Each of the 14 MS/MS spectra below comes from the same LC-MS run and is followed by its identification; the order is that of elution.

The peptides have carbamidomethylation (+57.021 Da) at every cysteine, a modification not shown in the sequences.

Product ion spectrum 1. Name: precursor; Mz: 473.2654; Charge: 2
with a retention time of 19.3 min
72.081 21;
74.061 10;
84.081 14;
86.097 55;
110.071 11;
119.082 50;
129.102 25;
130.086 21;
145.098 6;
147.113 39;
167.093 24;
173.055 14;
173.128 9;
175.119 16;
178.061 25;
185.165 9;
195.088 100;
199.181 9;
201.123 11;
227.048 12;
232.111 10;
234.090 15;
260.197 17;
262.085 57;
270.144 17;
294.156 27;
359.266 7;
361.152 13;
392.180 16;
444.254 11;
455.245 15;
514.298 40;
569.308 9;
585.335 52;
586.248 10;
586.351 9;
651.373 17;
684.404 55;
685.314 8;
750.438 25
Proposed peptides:
1. GHVYEVLK as its M+1 isotope (0.99)
Formula: C44H69N11O12
Source protein: Malic enzyme (PSYICH_LOCUS2304, A0A9P0CJJ4)
Organism: Psylliodes chrysocephalus
Observed mass: 944.516 Da (M+1 peak)
Marked peaks: y1 (147.11), y2 (260.20), y3 (359.27), y5 (651.37), y6 (750.44), y7(2+) (444.25), b2 (195.09), b3 (294.16), y1-H2O (129.10), y1-NH3 (130.09), a2 (167.09), internal VYE (392.18), imm(V) (72.08), imm(K-NH3) (84.08), imm(L/I) (86.10), imm(H) (110.07)

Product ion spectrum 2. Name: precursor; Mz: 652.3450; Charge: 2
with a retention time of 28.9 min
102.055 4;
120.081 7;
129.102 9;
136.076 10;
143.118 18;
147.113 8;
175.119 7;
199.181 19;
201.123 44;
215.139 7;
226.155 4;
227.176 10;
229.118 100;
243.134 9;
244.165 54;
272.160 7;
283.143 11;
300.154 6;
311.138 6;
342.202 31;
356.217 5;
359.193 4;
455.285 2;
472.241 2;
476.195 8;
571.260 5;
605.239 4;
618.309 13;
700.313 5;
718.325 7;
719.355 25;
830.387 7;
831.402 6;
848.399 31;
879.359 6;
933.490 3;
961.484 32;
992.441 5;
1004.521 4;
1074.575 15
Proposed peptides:
1. VEILETGTTDPK as its M+1 isotope (0.99)
Formula: C56H95N13O22
Source protein: Class II aldolase/adducin N-terminal domain-containing protein (PSYICH_LOCUS2914, A0A9P0G636)
Organism: Psylliodes chrysocephalus
Observed mass: 1302.675 Da (M+1 peak)
Marked peaks: y1 (147.11), y2 (244.17), y3 (359.19), y6 (618.31), y7 (719.36), y8 (848.40), y9 (961.48), y10 (1074.58), b2 (229.12), b3 (342.20), b4 (455.29), y1-H2O (129.10), y2-H2O (226.16), y8-H2O (830.39), y9-H2O(2+) (472.24), a2 (201.12), internal IL-CO (199.18), internal EI-CO (215.14), internal IL (227.18), internal EI (243.13), internal EIL (356.22), imm(E) (102.06)

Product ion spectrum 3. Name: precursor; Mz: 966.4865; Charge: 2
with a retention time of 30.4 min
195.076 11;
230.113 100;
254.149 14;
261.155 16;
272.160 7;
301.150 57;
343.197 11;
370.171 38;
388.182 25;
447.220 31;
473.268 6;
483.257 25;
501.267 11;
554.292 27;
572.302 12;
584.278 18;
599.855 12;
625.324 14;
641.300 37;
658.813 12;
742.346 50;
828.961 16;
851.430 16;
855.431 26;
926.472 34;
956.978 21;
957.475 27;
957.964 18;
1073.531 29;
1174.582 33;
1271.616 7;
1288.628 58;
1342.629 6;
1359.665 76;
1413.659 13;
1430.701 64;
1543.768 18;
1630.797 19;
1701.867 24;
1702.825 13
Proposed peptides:
1. TQASLAANTFAITGHGENK as its M+1 isotope (0.99)
Formula: C82H131N25O29
Source protein: Transcription factor BTF3 (PSYICH_LOCUS15410, A0A9P0GMB0)
Organism: Psylliodes chrysocephalus
Observed mass: 1930.958 Da (M+1 peak)
Marked peaks: y2 (261.16), y4 (447.22), y5 (584.28), y6 (641.30), y7 (742.35), y8 (855.43), y9 (926.47), y10 (1073.53), y11 (1174.58), y12 (1288.63), y13 (1359.67), y14 (1430.70), y17 (1701.87), y17(2+) (851.43), b2 (230.11), b3 (301.15), b4 (388.18), b5 (501.27), b6 (572.30), y13-NH3 (1342.63), b4-H2O (370.17), b5-H2O (483.26), b6-H2O (554.29), b7-H2O (625.32), a5 (473.27), precursor-H2O(2+) (956.98), precursor-NH3(2+) (957.48), internal ASL-H2O (254.15), internal ASL (272.16), internal ASLA (343.20)

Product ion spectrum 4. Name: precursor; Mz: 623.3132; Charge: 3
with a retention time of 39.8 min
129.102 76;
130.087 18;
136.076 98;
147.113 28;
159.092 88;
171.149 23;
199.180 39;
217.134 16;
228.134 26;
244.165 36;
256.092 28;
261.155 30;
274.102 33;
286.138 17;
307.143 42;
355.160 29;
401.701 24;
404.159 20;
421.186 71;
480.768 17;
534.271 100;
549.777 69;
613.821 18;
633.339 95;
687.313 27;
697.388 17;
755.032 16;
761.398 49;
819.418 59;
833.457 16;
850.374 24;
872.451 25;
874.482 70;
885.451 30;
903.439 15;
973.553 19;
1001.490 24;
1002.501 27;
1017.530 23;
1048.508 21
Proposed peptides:
1. VVKPSGEMGYWVINCK as its M+1 isotope (0.99)
Formula: C84H131N21O23S2
Source protein: Sterol carrier protein 2 (PSYICH_LOCUS1691, A0A9P0CAQ4)
Organism: Psylliodes chrysocephalus
Observed mass: 1866.918 Da (M+1 peak)
Marked peaks: y1 (147.11), y2 (307.14), y3 (421.19), y4 (534.27), y5 (633.34), y6 (819.42), b7 (697.39), b9 (885.45), b10 (1048.51), y1-H2O (129.10), y1-NH3 (130.09), y3-NH3 (404.16), y6-NH3(2+) (401.70), a2 (171.15), internal IN (228.13), internal SGE-H2O (256.09), internal SGE (274.10), imm(Y) (136.08), imm(W) (159.09)

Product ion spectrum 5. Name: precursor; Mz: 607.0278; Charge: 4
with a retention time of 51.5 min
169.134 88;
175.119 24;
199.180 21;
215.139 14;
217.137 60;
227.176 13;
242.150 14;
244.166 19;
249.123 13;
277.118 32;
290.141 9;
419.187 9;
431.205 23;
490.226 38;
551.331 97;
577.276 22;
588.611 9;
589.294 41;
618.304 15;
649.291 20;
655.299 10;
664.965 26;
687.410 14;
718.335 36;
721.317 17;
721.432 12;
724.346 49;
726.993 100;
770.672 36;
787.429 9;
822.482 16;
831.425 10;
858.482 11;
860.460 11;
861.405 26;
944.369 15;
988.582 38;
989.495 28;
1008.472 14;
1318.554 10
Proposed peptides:
1. LMWNDRPCDVQFHFICER as its M+2 isotope (0.98)
Formula: C106H155N31O29S3
Source protein: C-type lectin domain-containing protein (PSYICH_LOCUS14281, A0A9P0D938)
Organism: Psylliodes chrysocephalus
Observed mass: 2424.082 Da (M+2 peak)
Marked peaks: y1 (175.12), y4 (577.28), y5 (724.35), y6 (861.41), y7 (1008.47), y9(2+) (618.30), y13(3+) (588.61), y15(3+) (664.97), y16(3+) (726.99), y17(3+) (770.67), a2 (217.14)

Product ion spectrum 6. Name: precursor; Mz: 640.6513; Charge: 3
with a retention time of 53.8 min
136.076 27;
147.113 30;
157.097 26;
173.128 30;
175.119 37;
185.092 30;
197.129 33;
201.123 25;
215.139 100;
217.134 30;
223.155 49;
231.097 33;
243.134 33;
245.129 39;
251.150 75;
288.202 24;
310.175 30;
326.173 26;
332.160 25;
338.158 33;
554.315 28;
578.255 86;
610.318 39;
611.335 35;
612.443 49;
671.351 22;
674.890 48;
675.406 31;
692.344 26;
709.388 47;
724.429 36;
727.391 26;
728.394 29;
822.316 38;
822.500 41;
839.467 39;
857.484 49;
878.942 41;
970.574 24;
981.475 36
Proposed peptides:
1. HLPDDPM[Oxidation]FQLVSNVYK as its M+1 isotope (0.90)
Formula: C87H131N21O26S
Source protein: Citrate synthase (PSYICH_LOCUS8557, A0A9P0CYN4)
Organism: Psylliodes chrysocephalus
Observed mass: 1918.932 Da (M+1 peak)
Marked peaks: y1 (147.11), y2 (310.18), y5 (610.32), y6 (709.39), y11(2+) (671.35), b2 (251.15), b5 (578.26), b6(2+) (338.16), a2 (223.16), internal LPD (326.17), imm(Y) (136.08)

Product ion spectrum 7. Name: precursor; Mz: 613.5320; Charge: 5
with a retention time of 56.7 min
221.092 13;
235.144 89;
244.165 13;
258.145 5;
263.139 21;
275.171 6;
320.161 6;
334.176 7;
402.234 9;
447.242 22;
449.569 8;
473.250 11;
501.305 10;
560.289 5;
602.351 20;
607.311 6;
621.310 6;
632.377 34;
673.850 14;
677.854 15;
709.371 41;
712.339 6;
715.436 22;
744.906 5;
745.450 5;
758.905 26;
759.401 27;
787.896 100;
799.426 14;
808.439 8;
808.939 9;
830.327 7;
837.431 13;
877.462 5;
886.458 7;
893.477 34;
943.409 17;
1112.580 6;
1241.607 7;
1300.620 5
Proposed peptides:
1. RYVLPHTHDLNAVVSSLSSDGVLTVSAPK as its M+1 isotope (0.90)
Formula: C135H220N38O43
Source protein: SHSP domain-containing protein (PSYICH_LOCUS8704, A0A9P0GCU5)
Organism: Psylliodes chrysocephalus
Observed mass: 3062.624 Da (M+1 peak)
Marked peaks: y2 (244.17), y4 (402.23), y5 (501.31), y6 (602.35), y7 (715.44), b9(2+) (560.29), b11(2+) (673.85), b11(3+) (449.57), b12(2+) (709.37), b12(3+) (473.25), b13(2+) (758.91), b14(2+) (808.44), b16-H2O(2+) (886.46), internal VSA (258.15), b13(2+) M+1 (759.40), b14(2+) M+1 (808.94)

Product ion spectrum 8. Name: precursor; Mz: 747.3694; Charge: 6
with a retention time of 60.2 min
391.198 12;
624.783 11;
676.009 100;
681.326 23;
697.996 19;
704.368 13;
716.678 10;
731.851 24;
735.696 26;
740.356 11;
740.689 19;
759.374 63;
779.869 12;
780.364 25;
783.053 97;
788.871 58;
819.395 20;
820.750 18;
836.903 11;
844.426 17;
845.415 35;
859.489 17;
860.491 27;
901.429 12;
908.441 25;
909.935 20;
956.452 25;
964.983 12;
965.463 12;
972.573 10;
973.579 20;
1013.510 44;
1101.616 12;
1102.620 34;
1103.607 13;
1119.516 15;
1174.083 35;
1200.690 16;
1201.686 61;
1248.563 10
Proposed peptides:
1. KHEAFESDLAAHQDRVEQIAAIAQELNTLEYHDSASVNAR as its M+2 isotope (0.85)
Formula: C191H298N58O67
Source protein: Alpha-actinin, sarcomeric (PSYICH_LOCUS5733, A0A9P0CRR4)
Organism: Psylliodes chrysocephalus
Observed mass: 4478.173 Da (M+2 peak)
Marked peaks: y7 (704.37), y8 (819.40), y9 (956.45), y10 (1119.52), y11 (1248.56), y11(2+) (624.78), y12(2+) (681.33), y13(2+) (731.85), y14(2+) (788.87), y15(2+) (845.42), y16(2+) (909.94), b18(3+) (698.00), b19(3+) (735.70), b20(3+) (759.37), b21(2+) (1174.08), b21(3+) (783.05), b22(3+) (820.75), b23(3+) (844.43), y14-H2O(2+) (779.87), y14-NH3(2+) (780.36), y15-NH3(2+) (836.90), y16-NH3(2+) (901.43)

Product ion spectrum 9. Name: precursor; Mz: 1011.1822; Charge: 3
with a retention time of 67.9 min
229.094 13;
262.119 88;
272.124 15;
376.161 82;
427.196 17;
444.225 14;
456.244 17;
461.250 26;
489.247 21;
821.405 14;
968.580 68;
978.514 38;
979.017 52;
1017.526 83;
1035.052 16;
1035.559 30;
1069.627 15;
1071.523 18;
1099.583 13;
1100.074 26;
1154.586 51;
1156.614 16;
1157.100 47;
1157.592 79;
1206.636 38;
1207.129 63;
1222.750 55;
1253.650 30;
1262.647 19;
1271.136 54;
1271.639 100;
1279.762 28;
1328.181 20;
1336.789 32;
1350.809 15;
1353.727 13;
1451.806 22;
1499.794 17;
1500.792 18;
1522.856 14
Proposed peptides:
1. FNNIEVDEISQQIFVVHPVFHAYQR as its M+2 isotope (0.90)
Formula: C140H205N37O39
Source protein: Vitellogenin (PSYICH_LOCUS4678, A0A9P0GB72)
Organism: Psylliodes chrysocephalus
Observed mass: 3030.525 Da (M+2 peak)
Marked peaks: y6 (821.41), y8 (1017.53), y9 (1154.59), y10 (1253.65), y12 (1499.79), y16(2+) (978.51), y17(2+) (1035.05), y18(2+) (1099.58), y19(2+) (1157.10), y20(2+) (1206.64), y21(2+) (1271.14), b2 (262.12), b3 (376.16), b4 (489.25), y21-NH3(2+) (1262.65), a4 (461.25), internal NN (229.09), internal NIEV (456.24), y16(2+) M+1 (979.02), y17(2+) M+1 (1035.56), y19(2+) M+1 (1157.59), y20(2+) M+1 (1207.13), y21(2+) M+1 (1271.64), y12 M+1 (1500.79)

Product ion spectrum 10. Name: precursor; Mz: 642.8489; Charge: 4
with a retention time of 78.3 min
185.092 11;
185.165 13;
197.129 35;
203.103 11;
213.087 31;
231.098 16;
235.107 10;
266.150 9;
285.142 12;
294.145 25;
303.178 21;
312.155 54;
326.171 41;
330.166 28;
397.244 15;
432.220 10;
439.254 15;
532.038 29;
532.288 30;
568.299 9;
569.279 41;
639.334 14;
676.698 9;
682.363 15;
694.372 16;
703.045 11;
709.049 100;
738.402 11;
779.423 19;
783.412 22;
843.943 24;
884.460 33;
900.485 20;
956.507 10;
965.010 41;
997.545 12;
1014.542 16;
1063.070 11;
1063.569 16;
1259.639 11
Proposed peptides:
1. ETVIPVEIEAVKDFLTTIHEQR as its M+1 isotope (0.99)
Formula: C115H187N29O37
Source protein: Ig-like domain-containing protein (PSYICH_LOCUS13317, A0A9P0D3B4)
Organism: Psylliodes chrysocephalus
Observed mass: 2567.366 Da (M+1 peak)
Marked peaks: y2 (303.18), y3 (432.22), y4 (569.28), y4(2+) (285.14), y5 (682.36), y6 (783.41), y7 (884.46), y8 (997.55), y10 (1259.64), y11(2+) (694.37), y13(2+) (779.42), y14(2+) (843.94), y15(2+) (900.49), y16(2+) (965.01), y17(2+) (1014.54), y17(3+) (676.70), y18(2+) (1063.07), y18(3+) (709.05), b2 (231.10), b3 (330.17), b2-H2O (213.09), b3-H2O (312.16), b10-H2O (1063.57), a2 (203.10), internal PV (197.13), internal PVE (326.17), internal IPVE (439.25), internal PVEIE (568.30), internal PVEIEA (639.33)

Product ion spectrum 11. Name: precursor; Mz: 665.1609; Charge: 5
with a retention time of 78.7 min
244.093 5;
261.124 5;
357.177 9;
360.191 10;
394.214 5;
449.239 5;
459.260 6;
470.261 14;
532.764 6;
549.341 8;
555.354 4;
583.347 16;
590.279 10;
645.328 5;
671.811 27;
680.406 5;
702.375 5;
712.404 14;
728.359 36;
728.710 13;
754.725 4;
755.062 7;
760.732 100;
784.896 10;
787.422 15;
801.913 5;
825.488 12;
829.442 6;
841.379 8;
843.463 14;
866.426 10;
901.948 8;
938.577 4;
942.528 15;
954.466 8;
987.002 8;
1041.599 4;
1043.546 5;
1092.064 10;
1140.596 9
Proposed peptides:
1. ILDQIPYVVPPLGLAYIIYDQTEKEHHR as its M+1 isotope (0.99)
Formula: C155H238N38O43
Source protein: Cytochrome b-c1 complex subunit 8 (PSYICH_LOCUS4723, A0A9P0G8J7)
Organism: Psylliodes chrysocephalus
Observed mass: 3320.768 Da (M+1 peak)
Marked peaks: y3 (449.24), y8(2+) (532.76), y9(2+) (590.28), y10(2+) (671.81), y11(2+) (728.36), y12(2+) (784.90), y13(2+) (866.43), y14(2+) (901.95), y16(2+) (987.00), y17(2+) (1043.55), y18(2+) (1092.06), y19(2+) (1140.60), y19(3+) (760.73), b4 (470.26), b5 (583.35), b6 (680.41), b7 (843.46), b8 (942.53), b9 (1041.60), a5 (555.35), internal DQ (244.09), internal PY (261.12), internal LDQ (357.18), internal PYV (360.19), internal PYVV (459.26), internal PPLGLA (549.34)

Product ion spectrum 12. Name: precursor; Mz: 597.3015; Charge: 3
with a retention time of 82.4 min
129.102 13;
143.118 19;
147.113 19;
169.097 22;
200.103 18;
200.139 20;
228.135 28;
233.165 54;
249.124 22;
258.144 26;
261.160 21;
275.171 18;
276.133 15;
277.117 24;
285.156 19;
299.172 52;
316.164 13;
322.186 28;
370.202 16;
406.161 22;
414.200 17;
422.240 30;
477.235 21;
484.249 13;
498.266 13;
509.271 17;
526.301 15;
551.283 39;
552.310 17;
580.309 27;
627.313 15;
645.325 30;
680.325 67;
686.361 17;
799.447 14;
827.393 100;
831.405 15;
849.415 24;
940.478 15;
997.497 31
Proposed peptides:
1. LFDTPAFGLFEEFQK as its M+1 isotope (0.99)
Formula: C87H121N17O24
Source protein: Aminopeptidase N (PSYICH_LOCUS12942, A0A9P0GJL7)
Organism: Psylliodes chrysocephalus
Observed mass: 1788.883 Da (M+1 peak)
Marked peaks: y1 (147.11), y2 (275.17), y3 (422.24), y4 (551.28), y5 (680.33), y6 (827.39), y6(2+) (414.20), y7 (940.48), y8 (997.50), b2 (261.16), b4 (477.24), b6 (645.33), b8 (849.42), y1-H2O (129.10), y2-NH3 (258.14), b6-H2O (627.31), b8-H2O (831.41), a2 (233.17), internal PA (169.10), internal FE-CO (249.12), internal FQ (276.13), internal FE (277.12), internal PAF (316.16), internal FEE (406.16)

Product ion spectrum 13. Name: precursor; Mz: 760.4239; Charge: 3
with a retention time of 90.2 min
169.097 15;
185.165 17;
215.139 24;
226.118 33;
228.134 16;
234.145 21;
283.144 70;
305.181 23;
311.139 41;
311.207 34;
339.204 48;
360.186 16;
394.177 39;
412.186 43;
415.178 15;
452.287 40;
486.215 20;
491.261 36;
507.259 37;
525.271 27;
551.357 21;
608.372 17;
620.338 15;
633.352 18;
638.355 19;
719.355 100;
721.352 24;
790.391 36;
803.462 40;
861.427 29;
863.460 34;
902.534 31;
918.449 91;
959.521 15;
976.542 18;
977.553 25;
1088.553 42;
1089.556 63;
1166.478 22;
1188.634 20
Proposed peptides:
1. FYTLIPAGILVGIGAAPMWASK as its M+3 isotope (0.99)
Formula: C110H170N24O26S
Source protein: UNC93-like protein (PSYICH_LOCUS305, A0A9P0G6X7)
Organism: Psylliodes chrysocephalus
Observed mass: 2278.250 Da (M+3 peak)
Marked peaks: y2 (234.15), y3 (305.18), y4 (491.26), y6 (719.36), y7 (790.39), y8 (861.43), y9 (918.45), y11 (1088.55), b2 (311.14), b3 (412.19), b4 (525.27), b5 (638.36), b8 (863.46), b9 (976.54), b3-H2O (394.18), b4-H2O (507.26), b5-H2O (620.34), a2 (283.14), internal PA (169.10), internal TL (215.14), internal PAG (226.12), internal GIG (228.13), internal IPAG (339.20), internal PMW (415.18), internal PAGIL (452.29), internal APMW (486.22), internal PAGILV (551.36), b9 M+1 (977.55), y11 M+1 (1089.56)

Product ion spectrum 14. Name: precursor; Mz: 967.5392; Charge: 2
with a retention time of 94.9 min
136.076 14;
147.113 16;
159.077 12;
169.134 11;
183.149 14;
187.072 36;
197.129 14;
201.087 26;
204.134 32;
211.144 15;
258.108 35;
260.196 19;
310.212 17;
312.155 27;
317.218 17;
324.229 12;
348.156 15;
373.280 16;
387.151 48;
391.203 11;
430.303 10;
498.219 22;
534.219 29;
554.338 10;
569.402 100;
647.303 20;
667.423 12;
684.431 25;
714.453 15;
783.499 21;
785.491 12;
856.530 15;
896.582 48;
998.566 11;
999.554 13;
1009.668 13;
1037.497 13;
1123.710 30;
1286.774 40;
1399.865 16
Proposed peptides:
1. DAAEFLYNILVDPVILK as its M+1 isotope (0.99)
Formula: C92H145N19O26
Source protein: Signal recognition particle receptor subunit beta (PSYICH_LOCUS11874, A0A9P0GEG0)
Organism: Psylliodes chrysocephalus
Observed mass: 1933.064 Da (M+1 peak)
Marked peaks: y1 (147.11), y2 (260.20), y3 (373.28), y5 (569.40), y6 (684.43), y7 (783.50), y8 (896.58), y9 (1009.67), y10 (1123.71), y11 (1286.77), y12 (1399.87), b2 (187.07), b3 (258.11), b4 (387.15), b5 (534.22), b6 (647.30), b9 (1037.50), a2 (159.08), internal PV-CO (169.13), internal PV (197.13), internal AE (201.09), internal PVI (310.21), internal VDP (312.16), internal AEF (348.16), imm(Y) (136.08)

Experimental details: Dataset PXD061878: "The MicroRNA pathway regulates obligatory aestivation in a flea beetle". Sample from Psylliodes chrysocephalus. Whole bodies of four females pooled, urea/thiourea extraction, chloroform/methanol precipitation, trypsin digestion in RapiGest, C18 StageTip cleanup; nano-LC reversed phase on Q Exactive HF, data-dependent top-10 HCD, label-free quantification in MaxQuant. Experimental condition: material: whole body, adult females (pool of 4). The enzyme used for digestion was trypsin. Fragmentation by HCD.